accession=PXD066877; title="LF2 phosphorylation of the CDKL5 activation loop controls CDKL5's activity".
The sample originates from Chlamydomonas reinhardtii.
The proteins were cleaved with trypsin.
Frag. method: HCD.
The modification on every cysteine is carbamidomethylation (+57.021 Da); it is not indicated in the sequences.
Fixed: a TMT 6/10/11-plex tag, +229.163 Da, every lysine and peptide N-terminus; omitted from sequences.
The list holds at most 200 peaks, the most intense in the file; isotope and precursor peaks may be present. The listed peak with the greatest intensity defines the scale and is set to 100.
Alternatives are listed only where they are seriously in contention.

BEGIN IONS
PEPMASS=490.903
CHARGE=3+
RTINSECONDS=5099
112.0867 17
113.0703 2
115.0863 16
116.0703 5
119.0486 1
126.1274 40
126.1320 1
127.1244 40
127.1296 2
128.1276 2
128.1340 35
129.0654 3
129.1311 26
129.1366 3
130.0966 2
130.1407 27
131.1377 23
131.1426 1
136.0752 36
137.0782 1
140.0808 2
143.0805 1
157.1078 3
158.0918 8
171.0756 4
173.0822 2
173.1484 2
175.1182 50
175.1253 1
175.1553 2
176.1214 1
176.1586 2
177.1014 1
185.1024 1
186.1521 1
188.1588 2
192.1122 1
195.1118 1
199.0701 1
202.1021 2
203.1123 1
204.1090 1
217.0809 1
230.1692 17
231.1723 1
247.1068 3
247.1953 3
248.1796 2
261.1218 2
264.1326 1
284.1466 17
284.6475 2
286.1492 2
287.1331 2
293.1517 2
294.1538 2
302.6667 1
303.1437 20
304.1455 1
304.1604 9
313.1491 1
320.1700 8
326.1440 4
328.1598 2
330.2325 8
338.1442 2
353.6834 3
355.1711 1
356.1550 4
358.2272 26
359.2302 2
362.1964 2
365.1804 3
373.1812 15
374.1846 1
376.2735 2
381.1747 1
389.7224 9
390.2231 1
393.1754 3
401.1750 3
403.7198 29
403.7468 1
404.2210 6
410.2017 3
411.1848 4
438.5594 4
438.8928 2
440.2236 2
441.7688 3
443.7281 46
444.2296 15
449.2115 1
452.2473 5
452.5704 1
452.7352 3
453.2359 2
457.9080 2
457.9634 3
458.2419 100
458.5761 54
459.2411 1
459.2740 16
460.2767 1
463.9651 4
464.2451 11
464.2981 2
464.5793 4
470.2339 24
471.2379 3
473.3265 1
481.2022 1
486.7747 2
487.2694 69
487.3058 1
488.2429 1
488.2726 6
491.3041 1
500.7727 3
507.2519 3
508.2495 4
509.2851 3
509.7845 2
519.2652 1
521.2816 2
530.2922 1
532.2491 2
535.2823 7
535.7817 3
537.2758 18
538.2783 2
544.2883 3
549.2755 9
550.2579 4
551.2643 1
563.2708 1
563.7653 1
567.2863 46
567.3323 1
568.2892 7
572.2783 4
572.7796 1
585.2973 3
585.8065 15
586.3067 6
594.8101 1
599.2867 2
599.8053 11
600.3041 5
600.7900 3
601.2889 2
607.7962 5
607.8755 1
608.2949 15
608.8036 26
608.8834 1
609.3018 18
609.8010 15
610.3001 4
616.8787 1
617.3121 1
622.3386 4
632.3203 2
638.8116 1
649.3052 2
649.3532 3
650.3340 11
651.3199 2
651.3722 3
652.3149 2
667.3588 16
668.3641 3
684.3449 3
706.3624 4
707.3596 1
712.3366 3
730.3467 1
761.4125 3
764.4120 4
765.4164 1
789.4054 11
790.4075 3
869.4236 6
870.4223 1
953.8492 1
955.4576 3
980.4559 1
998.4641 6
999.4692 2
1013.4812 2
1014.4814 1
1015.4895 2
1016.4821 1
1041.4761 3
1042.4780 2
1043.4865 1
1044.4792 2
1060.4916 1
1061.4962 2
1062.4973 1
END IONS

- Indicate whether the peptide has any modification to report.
  Yes. The peptide carries the following: phosphorylation on S7.

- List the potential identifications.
  QEYRPPS(ph)ER
ID confidence: 0.99

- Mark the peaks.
  immonium R-17 = 112.0867, tag reporter = 126.1274, tag reporter = 126.1320, tag reporter = 127.1244, tag reporter = 127.1296, tag reporter = 128.1276, tag reporter = 128.1340, tag reporter = 129.1311, tag reporter = 129.1366, tag reporter = 130.1407, tag reporter = 131.1377, tag reporter = 131.1426, immonium Y = 136.0752, immonium Y+i = 137.0782, y1-18 = 157.1078, y1-17 = 158.0918, y1 = 175.1182, y1+i = 176.1214, int. PP = 195.1118, tag ion = 230.1692, tag ion+i = 231.1723, y5-98^2 = 284.1466, y5-98^2+i = 284.6475, y2-18 = 286.1492, y2-17 = 287.1331, y2 = 304.1604, int. YR = 320.1700, a1 = 330.2325, b1 = 358.2272, b1+i = 359.2302, y6-98^2 = 362.1964, y3-98 = 373.1812, y3-98+i = 374.1846, b4^2 = 403.7198, b4^2+i = 404.2210, y6^2 = 411.1848, b5-17^2 = 443.7281, b5-17^2+i = 444.2296, int. EYR = 449.2115, b5^2 = 452.2473, prec-98^3 = 458.2419, prec-98^3+i = 458.5761, a2 = 459.2740, a2+i = 460.2767, y4-98 = 470.2339, y4-98+i = 471.2379, b2 = 487.2694, b2+i = 488.2726, b6^2 = 500.7727, y8-98^2 = 508.2495, b7-98^2 = 535.2823, b7-98^2+i = 535.7817, y5-98 = 567.2863, y5-98+i = 568.2892, b8-98^2 = 599.8053, b8-98^2+i = 600.3041, a3 = 622.3386, b3-18 = 632.3203, b3 = 650.3340, b4-17 = 789.4054, b4-17+i = 790.4075, y8-98 = 1015.4895

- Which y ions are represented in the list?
  y1, y2 and y6.